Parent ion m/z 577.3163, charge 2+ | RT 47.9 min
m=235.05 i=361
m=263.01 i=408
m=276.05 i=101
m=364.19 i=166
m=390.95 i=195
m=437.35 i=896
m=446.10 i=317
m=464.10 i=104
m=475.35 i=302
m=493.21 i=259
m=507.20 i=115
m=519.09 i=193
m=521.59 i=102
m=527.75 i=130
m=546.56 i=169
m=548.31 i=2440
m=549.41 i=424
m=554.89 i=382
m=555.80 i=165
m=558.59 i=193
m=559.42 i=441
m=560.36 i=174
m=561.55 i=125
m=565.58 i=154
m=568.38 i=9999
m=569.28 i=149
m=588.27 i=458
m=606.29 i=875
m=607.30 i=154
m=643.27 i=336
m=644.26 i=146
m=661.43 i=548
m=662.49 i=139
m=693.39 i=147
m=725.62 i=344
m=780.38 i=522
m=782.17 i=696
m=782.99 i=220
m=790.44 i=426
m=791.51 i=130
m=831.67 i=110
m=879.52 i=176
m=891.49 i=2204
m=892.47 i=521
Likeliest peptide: VYTEIPYIR - firm, 99%
PTMs: none
Calculated mass: 1152.6179 Da
Precursor mass error: +0.1 ppm
Matched intensity: 77%
Bonds covered: 4 of 8
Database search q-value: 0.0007
Observed mass: 1152.618 Da
Stretches of unproven order: V1-Y2, P6-R9
What each peak is:
mz,ion
235.05,a2
263.01,b2
437.35,y7-H2O^2+
475.35,b4-H2O
493.21,b4
548.31,y4
549.41,y4 M+1
568.38,precursor-H2O^2+
588.27,b5-H2O
606.29,b5
607.30,b5 M+1
661.43,y5
662.49,y5 M+1
790.44,y6
791.51,y6 M+1
891.49,y7
892.47,y7 M+1

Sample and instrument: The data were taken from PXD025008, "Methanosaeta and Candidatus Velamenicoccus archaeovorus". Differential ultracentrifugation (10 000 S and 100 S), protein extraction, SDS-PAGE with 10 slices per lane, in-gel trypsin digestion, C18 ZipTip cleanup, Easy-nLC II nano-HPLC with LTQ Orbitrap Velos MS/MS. Conditions of this sample: run type: fraction series; organism: Methanosaeta and Candidatus Velamenicoccus archaeovorus (enrichment culture); material: cells; medium: methanogenic medium with limonene as carbon source; extract: 10 000 S pellet (10kS cells); fraction: gel slice 01. The proteins were cleaved with trypsin. The spectra come from LTQ Orbitrap Velos, and fragmentation was by CID. Fragment masses are of low resolution, good to about 0.5 m/z.